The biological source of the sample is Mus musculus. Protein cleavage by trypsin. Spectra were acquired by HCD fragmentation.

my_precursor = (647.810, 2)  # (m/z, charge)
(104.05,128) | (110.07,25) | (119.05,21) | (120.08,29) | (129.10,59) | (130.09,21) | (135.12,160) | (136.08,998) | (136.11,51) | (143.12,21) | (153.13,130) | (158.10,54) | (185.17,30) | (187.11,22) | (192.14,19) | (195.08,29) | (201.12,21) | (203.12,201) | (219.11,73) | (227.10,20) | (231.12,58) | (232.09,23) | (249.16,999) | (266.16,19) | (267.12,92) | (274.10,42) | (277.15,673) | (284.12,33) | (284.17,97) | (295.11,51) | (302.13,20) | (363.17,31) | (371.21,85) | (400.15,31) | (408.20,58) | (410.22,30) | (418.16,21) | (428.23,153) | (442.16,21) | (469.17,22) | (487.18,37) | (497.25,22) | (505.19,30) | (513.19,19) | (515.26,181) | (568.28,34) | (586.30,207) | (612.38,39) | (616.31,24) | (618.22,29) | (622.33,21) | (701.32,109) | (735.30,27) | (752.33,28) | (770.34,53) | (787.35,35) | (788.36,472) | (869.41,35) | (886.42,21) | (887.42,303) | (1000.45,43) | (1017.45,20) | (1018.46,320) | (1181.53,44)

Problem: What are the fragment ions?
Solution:
153.13	y1 +K(+6)
284.17	y2 +M
371.21	y3 +S
428.23	y4 +G
515.26	y5 +S
586.30	y6 +A
701.32	y7 +D
788.36	y8 +S
887.42	y9 +V
1018.46	y10 +M
1181.53	y11 +Y
277.15	b2 +LY
408.20	b3 +M
135.12	y1-H2O
136.11	y1-NH3
266.16	y2-H2O
410.22	y4-H2O
497.25	y5-H2O
568.28	y6-H2O
770.34	y8-H2O
869.41	y9-H2O
1000.45	y10-H2O
249.16	a2
187.11	int(VS)
203.12	int(MV-CO)
231.12	int(MV)
232.09	int(SGS)
267.12	int(YM-CO)
274.10	int(SDA)
284.12	int(VSD-H2O)
295.11	int(YM)
302.13	int(VSD)
104.05	imm. M
136.08	imm. Y

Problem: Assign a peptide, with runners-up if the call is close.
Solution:
  LYMVSDASGSMK(+6) (secure, 99%)

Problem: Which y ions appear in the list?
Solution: y1, y2, y3, y4, y5, y6, y7, y8, y9, y10 and y11.